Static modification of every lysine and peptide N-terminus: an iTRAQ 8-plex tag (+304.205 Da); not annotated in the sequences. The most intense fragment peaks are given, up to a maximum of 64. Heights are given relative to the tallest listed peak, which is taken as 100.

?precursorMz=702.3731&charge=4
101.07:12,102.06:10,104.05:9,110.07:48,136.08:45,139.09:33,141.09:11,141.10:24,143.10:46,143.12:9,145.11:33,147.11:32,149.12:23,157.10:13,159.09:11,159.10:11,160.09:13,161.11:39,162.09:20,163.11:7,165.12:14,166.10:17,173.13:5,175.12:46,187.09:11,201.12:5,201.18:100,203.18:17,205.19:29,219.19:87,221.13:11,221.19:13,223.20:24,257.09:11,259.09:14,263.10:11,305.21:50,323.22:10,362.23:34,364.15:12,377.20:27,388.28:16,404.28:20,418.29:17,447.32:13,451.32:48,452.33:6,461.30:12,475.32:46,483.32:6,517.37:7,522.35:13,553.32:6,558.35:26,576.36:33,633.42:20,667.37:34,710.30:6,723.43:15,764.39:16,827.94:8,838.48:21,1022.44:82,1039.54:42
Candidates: {"GITFDSGGISLKPSQSMDAMR": "99%"}
Chemical formula: C106[13C]14H200N32[15N]2O38S2; Error: +0.7 ppm; Intensity explained: 32%; Bonds covered: 10 of 20; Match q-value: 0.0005; Measured neutral mass: 2805.463 Da; Stretches of unproven order: D5-G8, S10-K12, P13-Q15, S16-D18, A19-M20
Identified fragments: 101.07 is Imm-Q, 104.05 is Imm-M, 175.12 is y1, 305.21 is whole tag, 362.23 is b1, 364.15 is internal TFD, 377.20 is y3, 447.32 is a2, 475.32 is b2, 558.35 is b3-18, 576.36 is b3, 633.42 is internal SLK, 710.30 is y6, 723.43 is b4, 827.94 is y12^2+, 1022.44 is y9, 1039.54 is b8

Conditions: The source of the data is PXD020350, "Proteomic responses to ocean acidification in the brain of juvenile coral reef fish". The sample analysed here came from Acanthochromis polyacanthus. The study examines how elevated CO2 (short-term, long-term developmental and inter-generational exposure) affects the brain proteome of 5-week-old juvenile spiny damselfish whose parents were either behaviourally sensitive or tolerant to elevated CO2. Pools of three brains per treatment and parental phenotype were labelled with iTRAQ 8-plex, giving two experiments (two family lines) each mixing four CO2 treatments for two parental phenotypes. Sample conditions: material: whole brain; time: juvenile, 5 weeks old; extract: protein, tryptic peptides, SCX fractionated; mixed channels: control and elevated CO2 (short-term, long-term, inter-generational) for sensitive and tolerant parental phenotypes. The proteins had been digested by trypsin. Measurements were performed with Q Exactive HF as the instrument.